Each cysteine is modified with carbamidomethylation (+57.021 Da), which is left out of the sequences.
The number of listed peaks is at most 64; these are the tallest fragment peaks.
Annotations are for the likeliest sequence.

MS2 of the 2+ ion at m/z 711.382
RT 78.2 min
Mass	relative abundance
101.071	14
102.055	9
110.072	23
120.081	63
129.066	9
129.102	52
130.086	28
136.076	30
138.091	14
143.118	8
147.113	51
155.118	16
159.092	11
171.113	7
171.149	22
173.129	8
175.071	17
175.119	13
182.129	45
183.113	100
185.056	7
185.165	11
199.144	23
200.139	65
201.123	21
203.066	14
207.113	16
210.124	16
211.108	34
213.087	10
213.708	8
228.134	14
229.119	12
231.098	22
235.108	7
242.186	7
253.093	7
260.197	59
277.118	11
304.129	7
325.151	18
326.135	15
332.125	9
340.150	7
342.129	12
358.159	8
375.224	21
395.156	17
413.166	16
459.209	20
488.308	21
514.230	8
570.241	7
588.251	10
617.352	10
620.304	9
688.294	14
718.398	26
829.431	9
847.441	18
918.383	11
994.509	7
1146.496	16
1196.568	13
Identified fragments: 147.113 -> y(1) | 375.224 -> y(3) | 620.304 -> y(6) | 199.144 -> b(2) | 129.102 -> y(1)-18 | 130.086 -> y(1)-17 | 171.149 -> a(2) | 120.081 -> immonium F
Sequence: VVVATNAFGMGIDK
Confidence: 0.20
Alternatives: AKLNEDTLNYIK (confidence 0.15)
Different peptides fit this precursor.
Precursor neutral mass: 1420.749 Da

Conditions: Material from Staphylococcus aureus was analysed. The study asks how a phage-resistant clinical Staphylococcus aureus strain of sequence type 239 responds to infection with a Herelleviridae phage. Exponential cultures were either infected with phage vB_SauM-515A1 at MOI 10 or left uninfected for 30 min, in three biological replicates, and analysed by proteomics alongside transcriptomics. Experimental condition: strain: SA191REV (sequence type 239); material: cells; medium: LB. Protease used: trypsin. These spectra were measured on Q Exactive HF.